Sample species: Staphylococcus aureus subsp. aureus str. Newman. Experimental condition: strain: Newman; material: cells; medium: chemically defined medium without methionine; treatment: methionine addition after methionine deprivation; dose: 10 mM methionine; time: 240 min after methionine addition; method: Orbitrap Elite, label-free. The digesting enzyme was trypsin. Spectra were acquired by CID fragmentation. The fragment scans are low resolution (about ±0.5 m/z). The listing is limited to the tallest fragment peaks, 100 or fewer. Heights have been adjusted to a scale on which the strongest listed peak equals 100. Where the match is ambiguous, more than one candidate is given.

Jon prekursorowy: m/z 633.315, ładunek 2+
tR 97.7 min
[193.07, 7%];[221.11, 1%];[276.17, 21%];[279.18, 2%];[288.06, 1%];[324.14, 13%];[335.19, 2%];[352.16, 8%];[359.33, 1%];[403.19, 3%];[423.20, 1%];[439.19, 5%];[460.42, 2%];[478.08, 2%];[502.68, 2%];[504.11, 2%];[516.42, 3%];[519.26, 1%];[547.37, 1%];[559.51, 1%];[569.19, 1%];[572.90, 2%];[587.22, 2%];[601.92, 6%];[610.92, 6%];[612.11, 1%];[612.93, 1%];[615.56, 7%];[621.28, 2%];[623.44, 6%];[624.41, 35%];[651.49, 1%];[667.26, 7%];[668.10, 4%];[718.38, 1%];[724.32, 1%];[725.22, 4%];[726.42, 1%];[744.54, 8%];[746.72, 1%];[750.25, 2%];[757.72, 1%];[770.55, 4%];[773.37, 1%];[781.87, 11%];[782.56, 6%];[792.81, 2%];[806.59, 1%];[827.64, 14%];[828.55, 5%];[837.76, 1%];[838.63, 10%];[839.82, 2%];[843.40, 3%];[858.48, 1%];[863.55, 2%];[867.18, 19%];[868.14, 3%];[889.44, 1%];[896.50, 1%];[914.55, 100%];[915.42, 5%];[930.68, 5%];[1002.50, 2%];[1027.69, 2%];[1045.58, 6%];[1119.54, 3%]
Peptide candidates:
1. [+57.0215]-YMSGFYTIVK 0.80
2. other 0.20
Observed mass: 1264.615 Da
Matched peaks: y4 (460.42) | y5 (623.44) | y6 (770.55) | y7 (827.64) | y8 (914.55) | y9 (1045.58) | b2 (352.16) | b3 (439.19) | b9 (1119.54) | a1 (193.07) | a2 (324.14) | precursor-H2O^2+ (624.41) | y7 13C (828.55) | y8 13C (915.42)